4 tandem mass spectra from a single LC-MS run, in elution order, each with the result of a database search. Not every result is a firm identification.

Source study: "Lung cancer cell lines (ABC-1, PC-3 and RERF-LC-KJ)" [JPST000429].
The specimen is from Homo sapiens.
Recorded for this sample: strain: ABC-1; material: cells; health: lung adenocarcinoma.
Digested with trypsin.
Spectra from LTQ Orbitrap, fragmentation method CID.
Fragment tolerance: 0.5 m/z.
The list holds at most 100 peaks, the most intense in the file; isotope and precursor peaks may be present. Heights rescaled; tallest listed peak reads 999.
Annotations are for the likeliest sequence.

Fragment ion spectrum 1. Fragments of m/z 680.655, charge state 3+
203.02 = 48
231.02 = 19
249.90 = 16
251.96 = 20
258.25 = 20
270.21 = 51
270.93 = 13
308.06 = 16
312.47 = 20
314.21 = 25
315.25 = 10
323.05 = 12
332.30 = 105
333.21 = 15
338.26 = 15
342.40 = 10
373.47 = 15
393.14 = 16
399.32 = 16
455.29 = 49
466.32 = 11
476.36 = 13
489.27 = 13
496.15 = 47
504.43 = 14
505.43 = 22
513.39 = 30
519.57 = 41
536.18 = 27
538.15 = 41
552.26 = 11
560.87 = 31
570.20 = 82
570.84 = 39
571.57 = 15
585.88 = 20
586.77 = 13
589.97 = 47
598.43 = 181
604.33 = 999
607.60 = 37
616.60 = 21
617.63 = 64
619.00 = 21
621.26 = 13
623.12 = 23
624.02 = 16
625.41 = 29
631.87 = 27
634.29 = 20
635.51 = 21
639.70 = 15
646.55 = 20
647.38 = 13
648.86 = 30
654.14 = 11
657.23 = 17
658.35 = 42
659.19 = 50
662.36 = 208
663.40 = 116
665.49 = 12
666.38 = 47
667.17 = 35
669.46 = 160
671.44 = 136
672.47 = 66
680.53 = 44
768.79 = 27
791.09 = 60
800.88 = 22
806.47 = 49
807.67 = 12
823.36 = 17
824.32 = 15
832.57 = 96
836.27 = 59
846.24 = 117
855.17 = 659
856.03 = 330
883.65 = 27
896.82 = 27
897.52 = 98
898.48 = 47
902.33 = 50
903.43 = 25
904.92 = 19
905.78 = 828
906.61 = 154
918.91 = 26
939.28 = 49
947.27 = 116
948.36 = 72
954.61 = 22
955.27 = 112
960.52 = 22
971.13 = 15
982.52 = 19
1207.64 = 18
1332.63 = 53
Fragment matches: 658.35 = y6, 832.57 = y7 +C[+71.0371], 897.52 = y15 2+, 955.27 = y16 2+ +D, 604.33 = b5, 791.09 = b13 2+, 947.27 = b16 2+ or y8
Best hit: MDNSRDLNM[+15.9949]DC[+71.0371]VVAEIK (moderate, 65%) or M[+15.9949]DNSRDLNMDC[+71.0371]VVAEIK (very weak, 5%)
The site of the modification is ambiguous.
Observed mass: 2038.943 Da

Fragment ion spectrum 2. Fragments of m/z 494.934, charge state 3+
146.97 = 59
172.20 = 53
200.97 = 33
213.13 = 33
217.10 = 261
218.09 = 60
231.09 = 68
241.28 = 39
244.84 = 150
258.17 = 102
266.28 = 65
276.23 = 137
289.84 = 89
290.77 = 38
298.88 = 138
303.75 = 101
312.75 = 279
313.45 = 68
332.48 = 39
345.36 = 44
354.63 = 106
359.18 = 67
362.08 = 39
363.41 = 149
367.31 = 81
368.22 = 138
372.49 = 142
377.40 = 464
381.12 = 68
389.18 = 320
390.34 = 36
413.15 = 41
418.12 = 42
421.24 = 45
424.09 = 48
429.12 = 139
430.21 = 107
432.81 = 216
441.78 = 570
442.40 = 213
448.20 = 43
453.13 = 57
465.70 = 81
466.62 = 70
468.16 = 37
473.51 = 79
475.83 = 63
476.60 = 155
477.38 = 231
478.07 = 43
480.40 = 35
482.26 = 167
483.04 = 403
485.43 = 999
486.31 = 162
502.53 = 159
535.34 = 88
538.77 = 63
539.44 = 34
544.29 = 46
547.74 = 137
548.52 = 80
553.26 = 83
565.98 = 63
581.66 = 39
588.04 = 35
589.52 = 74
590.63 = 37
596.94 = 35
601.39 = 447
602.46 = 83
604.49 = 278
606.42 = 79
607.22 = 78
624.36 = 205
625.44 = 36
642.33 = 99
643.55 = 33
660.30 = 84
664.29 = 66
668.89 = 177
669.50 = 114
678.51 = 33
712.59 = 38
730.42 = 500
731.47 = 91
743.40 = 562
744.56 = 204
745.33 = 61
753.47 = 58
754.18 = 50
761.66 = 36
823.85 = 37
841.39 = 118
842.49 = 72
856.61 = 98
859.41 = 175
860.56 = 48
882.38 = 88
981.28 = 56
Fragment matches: 276.23 = y2 +TR, 389.18 = y3 +L, 502.53 = y4 +L, 601.39 = y5 +V, 217.10 = b4 2+, 368.22 = b6 2+ +C[+71.0371]K, 882.38 = b7 +M[+15.9949], 441.78 = b7 2+, 547.74 = b9 2+ +VL, 604.49 = b10 2+ +L, 258.17 = y2-H2O, 432.81 = b7-H2O 2+, 482.26 = b8-H2O 2+, 390.34 = y3 isotope, 602.46 = y5 isotope
Best hit: HTPPC[+71.0371]KM[+15.9949]VLLTR (strong, 85%)
Observed mass: 1481.780 Da

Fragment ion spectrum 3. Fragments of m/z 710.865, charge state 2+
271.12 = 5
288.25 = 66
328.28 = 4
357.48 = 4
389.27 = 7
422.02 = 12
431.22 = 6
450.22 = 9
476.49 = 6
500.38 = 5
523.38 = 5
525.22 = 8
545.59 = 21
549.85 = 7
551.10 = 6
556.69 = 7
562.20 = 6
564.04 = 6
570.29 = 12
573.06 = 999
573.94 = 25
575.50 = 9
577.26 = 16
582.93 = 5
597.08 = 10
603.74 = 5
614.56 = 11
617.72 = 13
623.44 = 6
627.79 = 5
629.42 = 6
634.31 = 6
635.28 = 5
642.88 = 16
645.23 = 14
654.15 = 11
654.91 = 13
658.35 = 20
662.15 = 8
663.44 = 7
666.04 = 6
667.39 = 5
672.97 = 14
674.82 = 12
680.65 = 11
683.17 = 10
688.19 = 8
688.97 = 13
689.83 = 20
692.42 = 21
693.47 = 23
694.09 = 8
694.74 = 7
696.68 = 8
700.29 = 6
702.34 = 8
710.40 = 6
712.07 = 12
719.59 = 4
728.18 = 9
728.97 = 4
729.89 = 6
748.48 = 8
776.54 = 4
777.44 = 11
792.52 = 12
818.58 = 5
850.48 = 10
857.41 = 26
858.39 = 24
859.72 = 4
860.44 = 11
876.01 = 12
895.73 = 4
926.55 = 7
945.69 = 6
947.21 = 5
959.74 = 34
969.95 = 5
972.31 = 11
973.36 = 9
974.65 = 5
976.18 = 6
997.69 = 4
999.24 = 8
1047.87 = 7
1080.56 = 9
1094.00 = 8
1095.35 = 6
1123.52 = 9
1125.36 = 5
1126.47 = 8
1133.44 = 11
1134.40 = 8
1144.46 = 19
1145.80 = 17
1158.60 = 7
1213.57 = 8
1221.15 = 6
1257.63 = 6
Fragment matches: 288.25 = y2 +LR, 573.06 = y10 2+, 692.42 = b6
Best hit: TC[+71.0371]TVSELEAQLR (very weak, 35%) or TGSLEEMTQRLR (very weak, 10%)
More than one sequence is compatible with the scan.
Observed mass: 1419.715 Da

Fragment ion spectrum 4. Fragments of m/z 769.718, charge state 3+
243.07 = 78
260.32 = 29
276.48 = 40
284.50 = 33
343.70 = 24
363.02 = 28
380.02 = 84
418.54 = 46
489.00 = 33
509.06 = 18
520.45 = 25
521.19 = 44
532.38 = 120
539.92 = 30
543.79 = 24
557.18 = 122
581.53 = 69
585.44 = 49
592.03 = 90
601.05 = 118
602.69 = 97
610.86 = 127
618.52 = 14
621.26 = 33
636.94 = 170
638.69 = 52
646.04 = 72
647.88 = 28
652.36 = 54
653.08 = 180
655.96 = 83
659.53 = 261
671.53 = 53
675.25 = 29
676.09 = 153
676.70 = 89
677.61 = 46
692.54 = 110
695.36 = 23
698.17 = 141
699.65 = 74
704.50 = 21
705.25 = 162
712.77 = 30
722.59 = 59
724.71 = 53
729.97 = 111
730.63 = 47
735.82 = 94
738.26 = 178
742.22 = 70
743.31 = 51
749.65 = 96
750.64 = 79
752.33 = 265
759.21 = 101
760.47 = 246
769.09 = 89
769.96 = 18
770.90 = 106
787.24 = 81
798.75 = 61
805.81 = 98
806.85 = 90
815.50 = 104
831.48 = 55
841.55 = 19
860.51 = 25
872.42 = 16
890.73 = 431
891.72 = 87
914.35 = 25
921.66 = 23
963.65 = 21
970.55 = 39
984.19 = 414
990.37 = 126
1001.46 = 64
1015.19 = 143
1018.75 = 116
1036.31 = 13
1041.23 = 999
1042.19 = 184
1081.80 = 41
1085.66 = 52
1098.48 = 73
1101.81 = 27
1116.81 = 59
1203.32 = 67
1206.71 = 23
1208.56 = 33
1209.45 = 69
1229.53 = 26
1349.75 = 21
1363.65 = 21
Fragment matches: 646.04 = y5, 759.21 = y6 +L, 380.02 = y6 2+, 1041.23 = y10, 1098.48 = y11 +G, 1015.19 = b22-H2O 2+, 653.08 = b15-H2O 2+ or y14-H2O 2+, 984.19 = y9 or b10, 1042.19 = y10 isotope
Best hit: EPGWLGEGASPGAGGGAPLQEELK (strong, 85%)
PTMs: none; Explained intensity: 26%; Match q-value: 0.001; Observed mass: 2306.132 Da